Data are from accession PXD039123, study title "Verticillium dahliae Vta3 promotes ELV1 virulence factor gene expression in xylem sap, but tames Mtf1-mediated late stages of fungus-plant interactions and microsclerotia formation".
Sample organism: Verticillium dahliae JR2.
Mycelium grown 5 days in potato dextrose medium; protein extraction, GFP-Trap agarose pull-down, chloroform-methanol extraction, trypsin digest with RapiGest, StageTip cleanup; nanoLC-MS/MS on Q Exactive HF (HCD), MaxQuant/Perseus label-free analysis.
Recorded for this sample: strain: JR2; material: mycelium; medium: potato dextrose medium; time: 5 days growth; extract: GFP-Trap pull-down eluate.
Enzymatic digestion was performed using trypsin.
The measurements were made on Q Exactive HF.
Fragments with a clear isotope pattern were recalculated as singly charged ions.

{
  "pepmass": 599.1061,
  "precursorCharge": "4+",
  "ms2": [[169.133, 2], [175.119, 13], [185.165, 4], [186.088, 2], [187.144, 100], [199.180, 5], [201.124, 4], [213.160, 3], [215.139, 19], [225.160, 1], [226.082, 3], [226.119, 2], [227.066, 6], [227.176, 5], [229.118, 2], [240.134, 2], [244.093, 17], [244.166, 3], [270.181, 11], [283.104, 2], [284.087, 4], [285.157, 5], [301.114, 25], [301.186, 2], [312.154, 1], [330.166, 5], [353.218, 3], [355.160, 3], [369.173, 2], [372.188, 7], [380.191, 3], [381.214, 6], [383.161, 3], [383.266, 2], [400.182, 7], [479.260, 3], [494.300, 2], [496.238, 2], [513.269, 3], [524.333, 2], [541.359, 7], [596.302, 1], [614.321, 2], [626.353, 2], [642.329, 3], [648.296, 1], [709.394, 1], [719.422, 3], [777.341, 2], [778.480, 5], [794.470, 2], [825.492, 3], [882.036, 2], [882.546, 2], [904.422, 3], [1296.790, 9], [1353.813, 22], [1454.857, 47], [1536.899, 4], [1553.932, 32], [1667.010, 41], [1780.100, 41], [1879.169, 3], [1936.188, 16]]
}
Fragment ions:
| m/z | ion |
|---|---|
| 175.119 | y1 |
| 185.165 | int VL-CO |
| 186.088 | int QG |
| 187.144 | a2 |
| 199.180 | int LL-CO |
| 201.124 | int VT |
| 213.160 | int VL |
| 215.139 | b2 |
| 227.176 | int LL |
| 229.118 | int LD |
| 244.093 | int DQ |
| 270.181 | int GVL |
| 285.157 | int QGV |
| 301.114 | int DQG |
| 312.154 | b3-H2O |
| 330.166 | b3 |
| 383.266 | int GVLL |
| 400.182 | int DQGV |
| 524.333 | y4-NH3 |
| 541.359 | y4 |
| 596.302 | b6-H2O |
| 614.321 | b6 |
| 709.394 | b7-H2O |
| 719.422 | y13-NH3 2+ |
| 794.470 | y7-NH3 |
| 825.492 | y15-NH3 2+ |
| 882.036 | y16-NH3 2+ |
| 1296.790 | y11 |
| 1353.813 | y12 |
| 1454.857 | y13 |
| 1536.899 | y14-NH3 |
| 1553.932 | y14 |
| 1667.010 | y15 |
| 1780.100 | y16 |
| 1879.169 | y17 |
| 1936.188 | y18 |
Leading candidate: TLDQGVLLVTGPFKINGVPLRR
Certainty: firm
Mods: none | Explained intensity: 85% | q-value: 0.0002 | Protein match: 60S ribosomal protein L6 (BJF96_g4829, A0A2J8C4L0) | Organism: Verticillium dahliae